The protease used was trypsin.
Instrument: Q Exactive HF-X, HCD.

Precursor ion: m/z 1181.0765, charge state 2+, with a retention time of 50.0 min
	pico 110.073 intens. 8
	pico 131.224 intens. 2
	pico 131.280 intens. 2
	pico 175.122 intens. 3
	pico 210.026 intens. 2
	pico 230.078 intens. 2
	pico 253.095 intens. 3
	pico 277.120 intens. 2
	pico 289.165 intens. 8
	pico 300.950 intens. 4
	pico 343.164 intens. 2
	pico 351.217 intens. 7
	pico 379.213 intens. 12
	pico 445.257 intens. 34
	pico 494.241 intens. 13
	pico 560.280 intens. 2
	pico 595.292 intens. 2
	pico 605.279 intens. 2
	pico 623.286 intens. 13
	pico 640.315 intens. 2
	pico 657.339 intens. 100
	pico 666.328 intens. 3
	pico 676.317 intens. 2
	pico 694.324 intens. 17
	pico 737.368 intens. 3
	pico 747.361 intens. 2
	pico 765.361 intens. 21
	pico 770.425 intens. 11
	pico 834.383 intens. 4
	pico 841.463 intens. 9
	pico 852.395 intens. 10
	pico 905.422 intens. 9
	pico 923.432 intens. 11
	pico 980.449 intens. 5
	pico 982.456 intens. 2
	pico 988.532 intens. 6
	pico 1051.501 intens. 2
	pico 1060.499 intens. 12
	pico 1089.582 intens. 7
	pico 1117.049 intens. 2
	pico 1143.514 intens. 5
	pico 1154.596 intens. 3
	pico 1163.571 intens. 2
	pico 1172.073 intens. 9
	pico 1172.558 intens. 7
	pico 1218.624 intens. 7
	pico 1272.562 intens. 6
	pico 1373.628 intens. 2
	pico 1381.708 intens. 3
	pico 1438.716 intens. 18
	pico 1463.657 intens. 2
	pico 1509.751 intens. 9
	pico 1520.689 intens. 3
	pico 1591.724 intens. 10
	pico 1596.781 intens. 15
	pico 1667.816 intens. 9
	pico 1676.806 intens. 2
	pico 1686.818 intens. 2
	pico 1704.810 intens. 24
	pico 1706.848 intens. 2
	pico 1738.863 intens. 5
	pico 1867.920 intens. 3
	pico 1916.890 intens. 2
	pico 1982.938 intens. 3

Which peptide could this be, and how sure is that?
1. GALHDEAASAGYETFAIPDGVGGR [almost certain]

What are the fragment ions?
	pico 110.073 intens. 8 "H immonium"
	pico 131.224 intens. 2 "unknown"
	pico 131.280 intens. 2 "unknown"
	pico 175.122 intens. 3 "y1+"
	pico 210.026 intens. 2 "unknown"
	pico 230.078 intens. 2 "unknown"
	pico 253.095 intens. 3 "int(HD)"
	pico 277.120 intens. 2 "unknown"
	pico 289.165 intens. 8 "y3+"
	pico 300.950 intens. 4 "unknown"
	pico 343.164 intens. 2 "unknown"
	pico 351.217 intens. 7 "a4+"
	pico 379.213 intens. 12 "b4+"
	pico 445.257 intens. 34 "y5+"
	pico 494.241 intens. 13 "b5+"
	pico 560.280 intens. 2 "y6+"
	pico 595.292 intens. 2 "a6+"
	pico 605.279 intens. 2 "b6-H2O+"
	pico 623.286 intens. 13 "b6+"
	pico 640.315 intens. 2 "y7-NH3+"
	pico 657.339 intens. 100 "y7+"
	pico 666.328 intens. 3 "a7+"
	pico 676.317 intens. 2 "b7-H2O+"
	pico 694.324 intens. 17 "b7+"
	pico 737.368 intens. 3 "a8+"
	pico 747.361 intens. 2 "unknown"
	pico 765.361 intens. 21 "b8+"
	pico 770.425 intens. 11 "y8+"
	pico 834.383 intens. 4 "b9-H2O+"
	pico 841.463 intens. 9 "y9+"
	pico 852.395 intens. 10 "b9+"
	pico 905.422 intens. 9 "b10-H2O+"
	pico 923.432 intens. 11 "b10+"
	pico 980.449 intens. 5 "b11+"
	pico 982.456 intens. 2 "unknown"
	pico 988.532 intens. 6 "y10+"
	pico 1051.501 intens. 2 "y21-H2O++"
	pico 1060.499 intens. 12 "y21++"
	pico 1089.582 intens. 7 "y11+"
	pico 1117.049 intens. 2 "y22++"
	pico 1143.514 intens. 5 "b12+"
	pico 1154.596 intens. 3 "unknown"
	pico 1163.571 intens. 2 "unknown"
	pico 1172.073 intens. 9 "precursor-H2O++"
	pico 1172.558 intens. 7 "precursor-NH3++"
	pico 1218.624 intens. 7 "y12+"
	pico 1272.562 intens. 6 "b13+"
	pico 1373.628 intens. 2 "unknown"
	pico 1381.708 intens. 3 "unknown"
	pico 1438.716 intens. 18 "y14+"
	pico 1463.657 intens. 2 "unknown"
	pico 1509.751 intens. 9 "y15+"
	pico 1520.689 intens. 3 "b15+"
	pico 1591.724 intens. 10 "b16+"
	pico 1596.781 intens. 15 "y16+"
	pico 1667.816 intens. 9 "y17+"
	pico 1676.806 intens. 2 "a17+"
	pico 1686.818 intens. 2 "unknown"
	pico 1704.810 intens. 24 "b17+"
	pico 1706.848 intens. 2 "unknown"
	pico 1738.863 intens. 5 "y18+"
	pico 1867.920 intens. 3 "y19+"
	pico 1916.890 intens. 2 "b19+"
	pico 1982.938 intens. 3 "y20+"

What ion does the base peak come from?
At m/z 657.339: y7+, corresponding to the last 7 residues (PDGVGGR), charge 1+.

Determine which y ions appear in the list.
y1, y3, y5, y6, y7, y8, y9, y10, y11, y12, y14, y15, y16, y17, y18, y19, y20, y21 and y22.

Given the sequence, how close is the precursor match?
Calculated m/z 1181.0589 implies an error of +14.9 ppm.